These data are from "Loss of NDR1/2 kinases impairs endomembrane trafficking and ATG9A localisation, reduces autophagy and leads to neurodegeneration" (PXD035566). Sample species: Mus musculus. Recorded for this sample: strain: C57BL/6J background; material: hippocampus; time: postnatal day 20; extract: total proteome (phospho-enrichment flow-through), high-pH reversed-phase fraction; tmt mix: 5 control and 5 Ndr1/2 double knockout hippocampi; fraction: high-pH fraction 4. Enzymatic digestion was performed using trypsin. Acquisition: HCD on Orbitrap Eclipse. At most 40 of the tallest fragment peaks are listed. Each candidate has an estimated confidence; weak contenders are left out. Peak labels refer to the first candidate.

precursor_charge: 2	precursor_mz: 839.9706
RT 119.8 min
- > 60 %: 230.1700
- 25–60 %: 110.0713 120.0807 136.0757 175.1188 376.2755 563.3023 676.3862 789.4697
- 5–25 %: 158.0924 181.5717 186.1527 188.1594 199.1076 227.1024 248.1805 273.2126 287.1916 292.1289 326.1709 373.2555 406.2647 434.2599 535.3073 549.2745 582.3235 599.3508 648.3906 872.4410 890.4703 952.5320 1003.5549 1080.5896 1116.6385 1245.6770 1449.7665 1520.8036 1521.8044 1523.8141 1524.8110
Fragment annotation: 175.1188 y1 | 373.2555 y3 | 599.3508 y5 | 890.4703 y7 | 1003.5549 y8 | 1116.6385 y9 | 1245.6770 y10 | 287.1916 b1 | 434.2599 b2 | 563.3023 b3 | 676.3862 b4 | 789.4697 b5 | 952.5320 b6 | 1080.5896 b7 | 158.0924 y1-NH3 | 582.3235 y5-NH3 | 406.2647 a2 | 535.3073 a3 | 648.3906 a4 | 199.1076 int. PE-CO | 227.1024 int. PE | 292.1289 int. YQ | 326.1709 int. PEV | 120.0807 F immonium | 136.0757 Y immonium | 230.1700 intact tag
Sequence: [TMT6plex]-GFELLYQPEVVR
P(correct): 99%
PTMs: a TMT 6/10/11-plex tag on the N-terminus
Molecular formula: C76[13C]4H124N17[15N]O21
Calculated mass: 1677.9293 Da
Precursor error: -1.6 ppm
Explained intensity: 72%
Bonds covered: 9 of 11
Species: Mus musculus
Residues whose order the peaks leave open: P8-E9